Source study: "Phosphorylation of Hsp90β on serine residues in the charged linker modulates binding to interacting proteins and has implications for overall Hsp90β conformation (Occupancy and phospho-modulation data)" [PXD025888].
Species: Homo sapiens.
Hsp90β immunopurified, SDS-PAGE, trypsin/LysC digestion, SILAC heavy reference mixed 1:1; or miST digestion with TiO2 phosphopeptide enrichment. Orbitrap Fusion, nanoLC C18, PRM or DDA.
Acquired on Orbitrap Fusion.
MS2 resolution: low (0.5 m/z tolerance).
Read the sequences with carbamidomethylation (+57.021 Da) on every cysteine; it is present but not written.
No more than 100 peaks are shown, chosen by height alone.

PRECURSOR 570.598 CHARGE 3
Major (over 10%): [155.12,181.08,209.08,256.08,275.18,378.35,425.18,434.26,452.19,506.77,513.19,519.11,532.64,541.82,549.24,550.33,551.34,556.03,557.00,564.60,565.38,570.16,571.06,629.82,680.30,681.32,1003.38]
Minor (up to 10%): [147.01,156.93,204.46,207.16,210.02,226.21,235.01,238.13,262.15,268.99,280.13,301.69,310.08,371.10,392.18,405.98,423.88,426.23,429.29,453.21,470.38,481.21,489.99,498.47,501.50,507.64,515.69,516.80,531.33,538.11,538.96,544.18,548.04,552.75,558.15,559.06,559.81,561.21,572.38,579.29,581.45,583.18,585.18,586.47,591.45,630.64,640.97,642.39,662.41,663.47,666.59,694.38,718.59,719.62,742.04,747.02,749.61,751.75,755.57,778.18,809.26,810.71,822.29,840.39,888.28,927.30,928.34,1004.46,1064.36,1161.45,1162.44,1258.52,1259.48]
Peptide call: HAATAPPHSCPPDDTK(+8)
Chance of being right: 99%
Formula: C65[13C]6H108N20[15N]2O25S | Monoisotopic mass: 1708.7719 Da | Matched intensity: 40% | Taxon: Homo sapiens | Observed mass: 1708.772 Da
Peak annotations:
155.12  y1+
181.08  a2+
209.08  b2+
238.13  y2-H2O+
256.08  y2+
262.15  b3-H2O+
275.18  b6++
280.13  b3+
371.10  y3+
392.18  b8++
434.26  b5-H2O+
452.19  b5+
453.21  b5+ 13C
506.77  b10-H2O++
515.69  b10++
519.11  b15+++ or y15-H2O+++
531.33  b6-H2O+
532.64  y9++
549.24  b6+
581.45  y10++
583.18  y5+
629.82  y11++
680.30  y6+
681.32  y6+ 13C
751.75  y14++
822.29  y7-H2O+
840.39  y7+
927.30  y8+
1064.36  y9+
1161.45  y10+
1258.52  y11+